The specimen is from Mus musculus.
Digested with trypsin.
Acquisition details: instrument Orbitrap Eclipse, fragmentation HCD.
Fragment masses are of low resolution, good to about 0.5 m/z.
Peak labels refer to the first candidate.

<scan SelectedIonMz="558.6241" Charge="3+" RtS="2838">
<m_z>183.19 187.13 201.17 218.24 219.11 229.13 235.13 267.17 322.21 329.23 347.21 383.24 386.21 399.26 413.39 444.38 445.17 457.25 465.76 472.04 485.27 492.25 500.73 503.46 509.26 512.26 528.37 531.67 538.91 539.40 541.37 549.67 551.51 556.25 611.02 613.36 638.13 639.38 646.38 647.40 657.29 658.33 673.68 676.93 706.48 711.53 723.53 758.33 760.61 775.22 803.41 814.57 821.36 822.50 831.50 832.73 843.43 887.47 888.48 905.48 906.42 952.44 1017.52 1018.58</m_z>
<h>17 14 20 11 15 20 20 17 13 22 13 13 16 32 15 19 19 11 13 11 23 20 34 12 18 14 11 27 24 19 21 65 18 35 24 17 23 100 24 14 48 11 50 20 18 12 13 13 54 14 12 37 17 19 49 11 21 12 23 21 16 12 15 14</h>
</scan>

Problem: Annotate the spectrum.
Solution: {"201.17": "y2-NH3", "218.24": "y2", "329.23": "b6²⁺ or y3-H2O", "347.21": "y3", "386.21": "b3", "413.39": "b7-H2O²⁺", "485.27": "b4", "509.26": "y9²⁺", "539.40": "b5-NH3", "556.25": "b5", "639.38": "b6-H2O", "646.38": "y6", "657.29": "b6", "658.33": "b6 M+1", "760.61": "y7", "831.50": "y8", "843.43": "b7", "1017.52": "y9"}

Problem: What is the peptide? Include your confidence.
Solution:
- RTQVATWANDALEAK - 0.99

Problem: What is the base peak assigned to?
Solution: It is b6-H2O at m/z 639.38: the first 6 residues (RTQVAT), charge 1+ after loss of water.

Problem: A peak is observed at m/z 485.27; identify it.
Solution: The m/z 485.27 peak is b4, meaning the first 4 residues (RTQV), charge 1+.

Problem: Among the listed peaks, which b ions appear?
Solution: b3, b4, b5, b6 and b7.

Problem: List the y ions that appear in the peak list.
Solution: y2, y3, y6, y7, y8 and y9.